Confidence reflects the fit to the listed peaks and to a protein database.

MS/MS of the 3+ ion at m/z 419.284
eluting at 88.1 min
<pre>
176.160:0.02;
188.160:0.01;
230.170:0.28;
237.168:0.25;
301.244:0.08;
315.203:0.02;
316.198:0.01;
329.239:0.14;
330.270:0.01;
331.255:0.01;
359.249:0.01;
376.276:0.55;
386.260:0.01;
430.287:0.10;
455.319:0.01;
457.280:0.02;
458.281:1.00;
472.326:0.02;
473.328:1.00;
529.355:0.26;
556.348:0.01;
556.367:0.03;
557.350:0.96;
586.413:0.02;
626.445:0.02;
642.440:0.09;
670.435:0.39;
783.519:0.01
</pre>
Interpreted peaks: 376.276 y1, 473.328 y2, 237.168 y2++, 586.413 y3, 329.239 b1, 458.281 b2, 557.350 b3, 670.435 b4, 783.519 b5, 359.249 y1-NH3, 455.319 y2-H2O, 301.244 a1, 430.287 a2, 529.355 a3, 642.440 a4, 230.170 whole tag
Peptide: [TMT6plex]-VEVLLPK[TMT6plex] - almost certain, 99%
Calculated monoisotopic mass: 1254.8317 Da
Share of listed intensity explained: 96%
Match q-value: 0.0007
From protein: Serpin, putative (Spn43Ab, Q9U5W8)
Observed mass: 1254.830 Da
Residues the ladder does not order: none

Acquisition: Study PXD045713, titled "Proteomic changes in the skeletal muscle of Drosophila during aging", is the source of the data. Biological source: Drosophila melanogaster. Recorded for this sample: run type: fraction series; strain: w1118; material: thorax (skeletal muscle), male; mixed conditions: age 1 week and 8 weeks; fraction: 7. The digest was prepared with trypsin. The measurements used Orbitrap Fusion as the mass spectrometer and HCD for fragmentation.